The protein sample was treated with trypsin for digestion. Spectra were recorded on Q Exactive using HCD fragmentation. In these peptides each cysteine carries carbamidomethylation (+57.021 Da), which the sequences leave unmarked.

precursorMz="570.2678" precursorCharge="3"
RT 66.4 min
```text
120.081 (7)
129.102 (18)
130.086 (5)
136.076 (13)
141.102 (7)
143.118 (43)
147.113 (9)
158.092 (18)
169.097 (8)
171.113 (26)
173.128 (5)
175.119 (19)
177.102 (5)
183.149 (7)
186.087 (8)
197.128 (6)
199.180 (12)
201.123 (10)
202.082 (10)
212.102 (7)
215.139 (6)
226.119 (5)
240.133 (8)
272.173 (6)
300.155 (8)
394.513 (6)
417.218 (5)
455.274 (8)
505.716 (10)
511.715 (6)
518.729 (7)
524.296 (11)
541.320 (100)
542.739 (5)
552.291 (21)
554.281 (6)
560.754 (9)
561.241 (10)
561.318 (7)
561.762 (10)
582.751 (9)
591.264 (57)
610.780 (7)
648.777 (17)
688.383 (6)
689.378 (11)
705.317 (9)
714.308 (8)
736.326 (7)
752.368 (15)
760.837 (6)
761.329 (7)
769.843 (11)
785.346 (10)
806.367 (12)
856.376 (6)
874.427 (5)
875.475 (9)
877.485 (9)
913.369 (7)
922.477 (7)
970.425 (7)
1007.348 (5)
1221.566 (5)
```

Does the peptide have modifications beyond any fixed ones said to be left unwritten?
The answer is no.

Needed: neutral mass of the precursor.
It comes to 1707.782 Da, via (m/z − 1.00728) × 3.

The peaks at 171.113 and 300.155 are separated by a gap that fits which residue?
The match is glutamate (E): gap 129.042, residue mass 129.043.

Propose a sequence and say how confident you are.
AVELDPNNAACHQNR
Estimated confidence: 0.99

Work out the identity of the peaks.
ion	m/z
a2	143.118
y1-17	158.092
b2	171.113
y1	175.119
b3	300.155
y3	417.218
y9^2	542.739
y4	554.281
y10-17^2	582.751
y10^2	591.264
y11^2	648.777
y12^2	705.317
y5	714.308
y13-18^2	760.837
y13-17^2	761.329
y13^2	769.843
y6	785.346
y7	856.376
y8	970.425

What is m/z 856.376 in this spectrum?
The peak at m/z 856.376 is the ion y7, which here means the last 7 residues (AACHQNR), charge 1+.